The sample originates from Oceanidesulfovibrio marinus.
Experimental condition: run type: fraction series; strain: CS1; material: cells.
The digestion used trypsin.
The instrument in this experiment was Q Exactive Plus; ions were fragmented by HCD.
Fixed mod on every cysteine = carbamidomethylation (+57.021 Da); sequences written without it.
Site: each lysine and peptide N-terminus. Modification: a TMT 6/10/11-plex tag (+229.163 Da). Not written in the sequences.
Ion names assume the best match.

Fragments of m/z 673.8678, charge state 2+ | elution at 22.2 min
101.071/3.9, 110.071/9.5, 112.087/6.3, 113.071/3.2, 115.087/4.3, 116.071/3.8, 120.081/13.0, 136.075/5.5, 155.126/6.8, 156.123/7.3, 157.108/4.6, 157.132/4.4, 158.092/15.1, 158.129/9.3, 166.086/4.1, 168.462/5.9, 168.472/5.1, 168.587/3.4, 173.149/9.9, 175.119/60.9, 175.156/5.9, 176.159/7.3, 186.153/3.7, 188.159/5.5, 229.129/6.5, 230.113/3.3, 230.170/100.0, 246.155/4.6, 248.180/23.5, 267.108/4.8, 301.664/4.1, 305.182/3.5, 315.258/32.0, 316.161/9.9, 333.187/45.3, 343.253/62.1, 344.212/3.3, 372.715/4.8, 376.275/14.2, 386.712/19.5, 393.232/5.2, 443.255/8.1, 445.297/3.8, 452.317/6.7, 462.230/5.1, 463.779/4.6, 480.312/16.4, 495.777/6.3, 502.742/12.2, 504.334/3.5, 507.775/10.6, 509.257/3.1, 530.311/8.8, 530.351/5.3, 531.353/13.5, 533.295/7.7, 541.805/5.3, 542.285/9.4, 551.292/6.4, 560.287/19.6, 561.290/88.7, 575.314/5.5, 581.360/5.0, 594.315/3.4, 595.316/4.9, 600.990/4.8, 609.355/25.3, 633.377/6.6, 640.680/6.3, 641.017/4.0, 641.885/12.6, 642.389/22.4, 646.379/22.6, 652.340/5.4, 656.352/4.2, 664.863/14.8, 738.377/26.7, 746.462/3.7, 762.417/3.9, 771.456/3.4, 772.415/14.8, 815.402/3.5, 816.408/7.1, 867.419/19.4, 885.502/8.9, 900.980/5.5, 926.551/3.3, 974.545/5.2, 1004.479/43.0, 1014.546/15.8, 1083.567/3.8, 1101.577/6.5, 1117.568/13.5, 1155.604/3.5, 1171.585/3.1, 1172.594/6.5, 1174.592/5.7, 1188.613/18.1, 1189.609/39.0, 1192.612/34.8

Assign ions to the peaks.
175.119 [y1 +R] | 246.155 [y2 +A] | 333.187 [y3 +S] | 462.230 [y4 +E] | 575.314 [y5 +L] | 738.377 [y6 +Y] | 867.419 [y7 +E] | 1004.479 [y8 +H] | 502.742 [y8^2+] | 343.253 [b1 +L] | 480.312 [b2 +H] | 609.355 [b3 +E] | 772.415 [b4 +Y] | 386.712 [b4^2+] | 885.502 [b5 +L] | 443.255 [b5^2+] | 1014.546 [b6 +E] | 507.775 [b6^2+] | 1101.577 [b7 +S] | 551.292 [b7^2+] | 157.108 [y1-18] | 158.092 [y1-17] | 229.129 [y2-17] | 316.161 [y3-17] | 1083.567 [b7-18] | 542.285 [b7-18^2+] | 315.258 [a1] | 452.317 [a2] | 581.360 [a3] | 664.863 [parent-18^2+] | 267.108 [int(HE)] | 110.071 [immonium H] | 112.087 [immonium R-17] | 136.075 [immonium Y] | 230.170 [cleaved tag]

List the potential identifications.
LHEYLESAR
Certainty: 99%
Not ruled out: none close

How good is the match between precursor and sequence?
Computed m/z 673.8669, giving +1.3 ppm error.

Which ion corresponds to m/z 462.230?
For m/z 462.230, the assignment is y4: the last 4 residues (ESAR), charge 1+.

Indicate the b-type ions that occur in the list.
b1, b2, b3, b4, b5, b6 and b7.